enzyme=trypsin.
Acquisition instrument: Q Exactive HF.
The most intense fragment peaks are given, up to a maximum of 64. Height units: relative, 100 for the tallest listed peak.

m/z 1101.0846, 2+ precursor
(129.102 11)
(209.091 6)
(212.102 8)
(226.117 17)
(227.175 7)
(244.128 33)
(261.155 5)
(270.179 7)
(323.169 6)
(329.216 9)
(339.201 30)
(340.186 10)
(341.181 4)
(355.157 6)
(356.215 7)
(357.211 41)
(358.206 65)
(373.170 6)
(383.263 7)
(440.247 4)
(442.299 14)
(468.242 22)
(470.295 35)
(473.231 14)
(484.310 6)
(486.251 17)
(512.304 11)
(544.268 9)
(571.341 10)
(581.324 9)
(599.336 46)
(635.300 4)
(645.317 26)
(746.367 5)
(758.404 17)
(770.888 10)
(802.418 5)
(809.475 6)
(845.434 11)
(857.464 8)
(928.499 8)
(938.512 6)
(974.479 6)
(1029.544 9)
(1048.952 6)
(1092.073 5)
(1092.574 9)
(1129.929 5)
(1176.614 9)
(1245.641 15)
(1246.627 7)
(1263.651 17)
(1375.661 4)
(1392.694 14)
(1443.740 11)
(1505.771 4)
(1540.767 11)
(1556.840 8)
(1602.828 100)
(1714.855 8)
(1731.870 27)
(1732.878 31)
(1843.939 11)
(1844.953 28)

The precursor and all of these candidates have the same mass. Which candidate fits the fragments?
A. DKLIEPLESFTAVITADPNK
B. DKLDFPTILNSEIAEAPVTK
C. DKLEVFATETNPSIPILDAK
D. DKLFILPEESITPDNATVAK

A fits best.

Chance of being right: 0.99
Peaks accounted for: 129.10 = y1-H2O; 212.10 = internal PN; 226.12 = b2-H2O; 227.18 = internal LI; 244.13 = b2; 261.16 = y2; 329.22 = a3; 339.20 = b3-H2O; 340.19 = b3-NH3; 341.18 = y3-NH3; 356.22 = internal LIE; 357.21 = b3; 358.21 = y3; 442.30 = a4; 470.30 = b4; 473.23 = y4; 484.31 = internal KLIE; 544.27 = y5; 571.34 = a5; 581.32 = b5-H2O; 599.34 = b5; 645.32 = y6; 758.40 = y7; 809.48 = b7; 857.46 = y8; 928.50 = y9; 938.51 = b8; 1029.54 = y10; 1092.07 = prec-H2O^2; 1092.57 = prec-NH3^2; 1176.61 = y11; 1245.64 = y12-H2O; 1246.63 = y12-NH3; 1263.65 = y12; 1375.66 = y13-NH3; 1392.69 = y13; 1505.77 = y14; 1556.84 = b14; 1602.83 = y15; 1714.86 = y16-NH3; 1731.87 = y16; 1732.88 = y16 isotope; 1843.94 = b17; 1844.95 = y17